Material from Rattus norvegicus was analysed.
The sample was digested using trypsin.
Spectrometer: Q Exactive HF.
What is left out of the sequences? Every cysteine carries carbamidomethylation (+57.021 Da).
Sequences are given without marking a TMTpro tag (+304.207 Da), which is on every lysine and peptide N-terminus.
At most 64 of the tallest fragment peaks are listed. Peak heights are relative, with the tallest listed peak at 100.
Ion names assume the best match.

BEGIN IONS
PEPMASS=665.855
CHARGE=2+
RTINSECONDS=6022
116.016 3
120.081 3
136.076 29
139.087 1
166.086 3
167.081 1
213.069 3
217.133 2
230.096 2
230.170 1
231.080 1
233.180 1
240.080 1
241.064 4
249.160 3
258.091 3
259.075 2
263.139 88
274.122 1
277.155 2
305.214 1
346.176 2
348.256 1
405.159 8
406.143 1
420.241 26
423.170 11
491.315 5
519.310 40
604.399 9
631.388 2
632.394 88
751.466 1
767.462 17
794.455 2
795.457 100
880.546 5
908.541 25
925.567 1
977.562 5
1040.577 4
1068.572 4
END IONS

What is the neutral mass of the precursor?
In daltons, 1329.695, from (m/z − 1.00728) × 2.

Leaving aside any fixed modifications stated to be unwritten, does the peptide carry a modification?
None.

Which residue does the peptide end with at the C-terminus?
F (phenylalanine).

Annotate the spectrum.
- 166.086: y1
- 263.139: y2
- 423.170: y3
- 420.241: b1
- 519.310: b2
- 632.394: b3
- 795.457: b4
- 908.541: b5
- 1068.572: b6
- 405.159: y3-H2O
- 491.315: a2
- 604.399: a3
- 767.462: a4
- 880.546: a5
- 1040.577: a6
- 230.096: internal-CP-CO
- 249.160: internal-IY-CO
- 258.091: internal-CP
- 274.122: internal-IC
- 277.155: internal-IY
- 120.081: F immonium
- 136.076: Y immonium
- 305.214: whole tag

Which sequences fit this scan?
  DVIYICPF (99%)

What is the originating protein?
phosphatidylinositol-3,5-bisphosphate 3-phosphatase (Mtmr1, A0A8I5Y1D5), residues 136 to 143.

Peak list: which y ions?
y1, y2 and y3.

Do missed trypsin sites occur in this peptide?
No.